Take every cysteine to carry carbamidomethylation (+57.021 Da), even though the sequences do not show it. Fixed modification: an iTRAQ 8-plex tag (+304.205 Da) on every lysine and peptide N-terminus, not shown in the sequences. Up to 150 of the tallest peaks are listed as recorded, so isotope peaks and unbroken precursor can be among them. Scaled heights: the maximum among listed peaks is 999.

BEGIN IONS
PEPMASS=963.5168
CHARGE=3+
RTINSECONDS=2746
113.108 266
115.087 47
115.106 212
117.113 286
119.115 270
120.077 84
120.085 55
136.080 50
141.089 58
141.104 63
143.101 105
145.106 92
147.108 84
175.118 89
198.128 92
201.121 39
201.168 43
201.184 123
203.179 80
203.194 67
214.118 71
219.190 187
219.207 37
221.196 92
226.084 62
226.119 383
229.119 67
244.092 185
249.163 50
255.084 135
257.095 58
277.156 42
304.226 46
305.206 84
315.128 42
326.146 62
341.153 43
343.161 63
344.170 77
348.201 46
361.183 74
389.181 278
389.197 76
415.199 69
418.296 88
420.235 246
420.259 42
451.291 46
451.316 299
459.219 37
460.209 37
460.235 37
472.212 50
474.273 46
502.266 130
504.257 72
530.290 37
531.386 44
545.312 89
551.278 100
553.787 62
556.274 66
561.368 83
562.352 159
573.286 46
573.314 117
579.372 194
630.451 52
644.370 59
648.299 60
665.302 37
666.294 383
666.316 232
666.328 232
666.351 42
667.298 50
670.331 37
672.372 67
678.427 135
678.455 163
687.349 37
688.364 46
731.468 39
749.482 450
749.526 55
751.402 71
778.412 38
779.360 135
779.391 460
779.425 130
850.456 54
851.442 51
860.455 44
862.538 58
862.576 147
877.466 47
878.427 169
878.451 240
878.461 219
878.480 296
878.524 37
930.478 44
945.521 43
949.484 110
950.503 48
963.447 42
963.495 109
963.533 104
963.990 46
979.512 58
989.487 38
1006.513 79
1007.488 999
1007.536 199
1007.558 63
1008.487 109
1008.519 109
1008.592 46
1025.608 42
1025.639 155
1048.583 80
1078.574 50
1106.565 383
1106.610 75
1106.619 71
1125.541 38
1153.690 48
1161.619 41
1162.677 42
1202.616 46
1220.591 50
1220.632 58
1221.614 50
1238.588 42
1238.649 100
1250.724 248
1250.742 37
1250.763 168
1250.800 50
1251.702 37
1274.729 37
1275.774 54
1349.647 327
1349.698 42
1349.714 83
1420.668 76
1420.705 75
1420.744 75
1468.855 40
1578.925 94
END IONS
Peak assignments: 113.108 reporter ion, 115.106 reporter ion, 117.113 reporter ion, 119.115 reporter ion, 315.128 internal NEA, 343.161 internal EVN, 389.181 internal PQY, 420.235 b_1, 451.316 y_1, 502.266 internal PQYL, 551.278 b_2, 561.368 y_2-H2O, 562.352 y_2-NH3, 579.372 y_2, 648.299 b_3-H2O, 666.316 b_3, 672.372 internal PQYLAV, 678.455 y_3, 731.468 y_4-H2O, 749.482 y_4, 779.391 b_4, 860.455 b_5-H2O, 862.576 y_5, 878.461 b_5, 979.512 a_6, 989.487 b_6-H2O, 1007.488 b_6, 1008.487 b_6 M+1, 1008.592 y_6-NH3, 1025.639 y_6, 1078.574 a_7, 1106.565 b_7, 1153.690 y_7, 1202.616 b_8-H2O, 1220.632 b_8, 1250.724 y_8, 1349.647 b_9, 1420.705 b_10, 1468.855 y_10
Best candidate: DMDLVEVNEAFAPQYLAVQK (confident)
PTMs: only the fixed ones | Cleavages seen: 18 of 19 | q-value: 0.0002 | From protein: Acetyl-CoA acyltransferase 2 (ACAA2, A0ABI7Y556) | Location: 313-332 | Neutral mass: 2887.529 Da

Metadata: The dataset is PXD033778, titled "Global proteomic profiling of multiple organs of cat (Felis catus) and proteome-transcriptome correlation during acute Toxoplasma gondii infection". The sample was prepared from Felis catus. Tissue lysed in urea/thiourea, trypsin digestion, 8-plex iTRAQ labelling, SCX into 20 fractions, nanoLC on C18, TripleTOF 5600 data-dependent acquisition. Sample conditions: time: 7 days post-infection. enzyme=trypsin. Instrument for these spectra: TripleTOF 5600.